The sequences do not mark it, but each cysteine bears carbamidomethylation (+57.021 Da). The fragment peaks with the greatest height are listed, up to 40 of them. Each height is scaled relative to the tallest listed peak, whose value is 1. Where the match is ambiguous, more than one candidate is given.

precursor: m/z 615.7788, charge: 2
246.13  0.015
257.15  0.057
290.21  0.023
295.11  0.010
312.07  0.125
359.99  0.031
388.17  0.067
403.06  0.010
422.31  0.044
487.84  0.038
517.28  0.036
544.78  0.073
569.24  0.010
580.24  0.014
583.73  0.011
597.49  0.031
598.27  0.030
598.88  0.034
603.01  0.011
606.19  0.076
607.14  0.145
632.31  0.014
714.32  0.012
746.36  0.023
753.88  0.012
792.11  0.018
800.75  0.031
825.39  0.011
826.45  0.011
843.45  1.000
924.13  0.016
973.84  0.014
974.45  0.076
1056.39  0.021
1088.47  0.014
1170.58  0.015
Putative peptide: AANMPNDNIDR (confident)
Modifications: none
Formula: C48H79N17O19S
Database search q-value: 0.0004
Neutral mass: 1229.543 Da
Residues whose order the peaks leave open: N6-D7, N8-I9
Identified fragments: 843.45: y7, 974.45: y8, 544.78: y9++, 388.17: b4, 257.15: b3, 422.31: y7++, 487.84: y8++, 517.28: y4, 290.21: y2, 746.36: y6, 1056.39: b10, 714.32: b7, 825.39: y7-H2O

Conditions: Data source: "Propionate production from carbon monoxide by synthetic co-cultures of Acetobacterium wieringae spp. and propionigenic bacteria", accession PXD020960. The study's record names Acetobacterium wieringae and Anaerotignum neopropionicum DSM 3847. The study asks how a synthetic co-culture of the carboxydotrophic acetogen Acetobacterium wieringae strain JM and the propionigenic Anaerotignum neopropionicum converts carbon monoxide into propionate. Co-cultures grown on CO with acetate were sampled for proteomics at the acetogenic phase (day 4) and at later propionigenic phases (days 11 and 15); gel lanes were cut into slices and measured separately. The sample: strain: Acetobacterium wieringae strain JM + Anaerotignum neopropionicum DSM 3847; material: cell pellet; treatment: carbon monoxide with 20 mM acetate; medium: basal medium with 1 mM formate, 0.1 g/L yeast extract, 20 mM acetate, CO/N2/CO2 (50:30:20) headspace; time: day 15; extract: SDS lysate, in-gel trypsin digest; fraction: gel slice 2. The proteins were cleaved with trypsin. The spectra come from LTQ Orbitrap, and fragmentation was by CID. The fragment scans are low resolution (about ±0.5 m/z).